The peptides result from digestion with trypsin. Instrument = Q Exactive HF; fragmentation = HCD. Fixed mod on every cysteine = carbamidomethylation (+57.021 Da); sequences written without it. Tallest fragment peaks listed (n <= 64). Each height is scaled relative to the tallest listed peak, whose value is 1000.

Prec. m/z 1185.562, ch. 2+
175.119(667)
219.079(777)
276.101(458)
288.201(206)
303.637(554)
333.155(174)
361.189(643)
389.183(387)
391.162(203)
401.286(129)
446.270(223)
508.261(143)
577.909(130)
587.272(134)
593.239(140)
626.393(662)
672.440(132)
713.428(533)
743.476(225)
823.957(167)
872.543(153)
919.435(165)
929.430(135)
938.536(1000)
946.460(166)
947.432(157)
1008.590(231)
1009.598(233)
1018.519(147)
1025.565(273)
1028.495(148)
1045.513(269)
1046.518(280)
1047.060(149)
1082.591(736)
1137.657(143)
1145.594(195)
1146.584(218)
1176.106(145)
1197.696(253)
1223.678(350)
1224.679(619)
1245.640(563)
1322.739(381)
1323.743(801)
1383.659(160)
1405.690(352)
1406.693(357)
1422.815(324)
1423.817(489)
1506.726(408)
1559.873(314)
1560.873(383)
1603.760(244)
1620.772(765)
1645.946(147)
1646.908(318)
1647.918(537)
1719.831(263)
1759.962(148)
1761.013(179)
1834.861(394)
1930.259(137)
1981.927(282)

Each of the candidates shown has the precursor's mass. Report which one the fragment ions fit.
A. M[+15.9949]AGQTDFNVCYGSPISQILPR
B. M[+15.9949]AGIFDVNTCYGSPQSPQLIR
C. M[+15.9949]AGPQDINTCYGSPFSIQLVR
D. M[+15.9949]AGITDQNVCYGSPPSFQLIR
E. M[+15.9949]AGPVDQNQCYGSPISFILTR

B, namely M[+15.9949]AGIFDVNTCYGSPQSPQLIR. b and y ions with a match: 5 for A, 18 for B, 3 for C, 7 for D and 3 for E.

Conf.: confident, 99%
Peak labels: 175.119: y1+, 219.079: b2+, 276.101: b3+, 288.201: y2+, 361.189: a4+, 389.183: b4+, 401.286: y3+, 626.393: y5+, 713.428: y6+, 938.536: y8+, 947.432: b9-H2O+, 1025.565: y9+, 1082.591: y10+, 1245.640: y11+, 1405.690: y12+, 1406.693: y12+ isotope, 1506.726: y13+, 1603.760: y14-NH3+, 1620.772: y14+, 1719.831: y15+, 1834.861: y16+, 1981.927: y17+